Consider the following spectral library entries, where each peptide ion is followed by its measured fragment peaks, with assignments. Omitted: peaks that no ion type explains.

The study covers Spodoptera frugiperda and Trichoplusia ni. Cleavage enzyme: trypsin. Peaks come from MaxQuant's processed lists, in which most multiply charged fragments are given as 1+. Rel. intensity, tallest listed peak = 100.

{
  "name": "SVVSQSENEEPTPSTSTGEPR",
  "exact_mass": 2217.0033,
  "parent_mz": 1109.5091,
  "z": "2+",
  "Mz": [159.1128,175.1190,187.1077,216.0982,244.0930,255.1451,272.1725,285.1192,286.1758,297.1555,303.1292,315.1653,355.1964,373.1361,373.2074,384.1876,385.1700,458.2360,559.2850,646.3177,747.3660,931.4471,960.4305,1032.4960,1111.5367,1129.5485,1240.5775,1258.5909,1387.6351,1501.6757,1630.7216,1717.7493,1932.8359],
  "intensity": [11,9,26,10,4,3,50,3,11,3,4,4,4,5,4,4,3,7,6,9,5,48,3,4,8,100,6,22,9,13,4,13,3],
  "label": ["a2+","y1+","b2+","internal SQ","internal EN","y2-NH3+","y2+","internal SQS-H2O","b3+","internal VSQ-H2O","internal SQS","internal VSQ","b4-H2O+","internal ENE","b4+","y3-NH3+","internal TGEP","y4+","y5+","y6+","y7+","y9+","b9+","y10+","y11-H2O+","y11+","y12-H2O+","y12+","y13+","y14+","y15+","y16+","y18+"]
}
Confidence: confident, 99%

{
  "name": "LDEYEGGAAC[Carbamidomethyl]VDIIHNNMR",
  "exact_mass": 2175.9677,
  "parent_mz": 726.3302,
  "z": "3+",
  "Mz": [136.0758,175.1191,186.0874,201.1235,229.1179,244.0931,245.0765,265.1184,293.1133,358.1604,375.1323,534.2452,671.3026,764.3660,784.3877,897.4723,1012.4986,1111.5680,1271.5983,1342.6392],
  "intensity": [73,25,20,49,100,33,39,43,28,45,20,40,98,18,63,40,79,46,35,19],
  "label": ["immonium Y","y1+","internal GGA","a2+","b2+","internal EGG","internal DE","internal EY-CO","internal EY","b3+","internal C[Carbamidomethyl]VD","y4+","y5+","y14++","y6+","y7+","y8+","y9+","y10+","y11+"]
}
Confidence: confident, 99%

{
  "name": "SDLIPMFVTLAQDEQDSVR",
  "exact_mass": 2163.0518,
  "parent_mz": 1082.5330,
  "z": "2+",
  "Mz": [120.0808,158.0925,175.1190,201.1055,203.0660,229.1001,288.1555,316.1501,361.2190,376.1683,401.2381,429.2339,475.2391,576.2843,604.3035,733.3467,848.3739,958.4225,959.4056,976.4299,1047.4681,1160.5551,1261.5995,1360.6722,1507.7365,1638.7823,1735.8303],
  "intensity": [19,3,17,20,15,38,10,94,27,45,4,5,16,7,8,23,14,3,6,19,53,25,60,25,19,4,100],
  "label": ["immonium F","y1-NH3+","y1+","internal PM-CO","b2+","internal PM","a3+","b3+","y3+","internal PMF","a4+","b4+","internal PMFV","internal PMFVT","y5+","y6+","y7+","y8-H2O+","y8-NH3+","y8+","y9+","y10+","y11+","y12+","y13+","y14+","y15+"]
}
Confidence: confident, 99%

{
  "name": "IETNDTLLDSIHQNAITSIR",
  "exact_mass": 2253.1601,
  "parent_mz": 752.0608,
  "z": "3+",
  "Mz": [110.0716,157.1336,175.1190,185.1284,215.1390,216.0979,243.1335,331.1249,375.2350,432.1717,476.2835,589.3663,774.4473,790.9410,1039.5643,1239.6808,1354.7069,1796.9440],
  "intensity": [40,15,28,13,100,13,62,21,11,10,21,11,23,14,39,13,22,12],
  "label": ["immonium H","internal AI-CO","y1+","internal AI","a2+","internal TN","b2+","internal TND","y3+","internal TNDT","y4+","y5+","y7+","y14++","y9+","y11+","y12+","y16+"]
}
Confidence: confident, 99%

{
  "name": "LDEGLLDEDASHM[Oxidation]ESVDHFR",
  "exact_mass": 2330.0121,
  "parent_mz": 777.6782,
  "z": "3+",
  "Mz": [110.0716,175.1190,187.0714,201.1233,229.1182,245.0769,300.1555,302.0982,322.1870,387.1870,415.1824,459.2467,574.2731,760.3712,889.4168,972.4513,1036.4493,1053.4688,1109.5081,1173.5077,1196.5435,1260.5320,1267.5764,1331.5779,1382.6071,1511.6519,1626.6726,1690.6729,1739.7632,1803.7562,1909.8619],
  "intensity": [32,41,21,56,86,31,19,62,16,16,32,100,20,28,26,51,23,25,50,28,26,16,16,18,23,21,48,36,58,45,33],
  "label": ["immonium H","y1+","internal EG","a2+","b2+","internal DE","internal EGL","internal DEG","y2+","a4+","b4+","y3+","y4+","y6+","y7+","y8-CH4SO+","y8+","b10-H2O+","y9-CH4SO+","y9+","y10-CH4SO+","y10+","y11-CH4SO+","y11+","y12-CH4SO+","y13-CH4SO+","y14-CH4SO+","y14+","y15-CH4SO+","y15+","y17-CH4SO+"]
}
Confidence: confident, 99%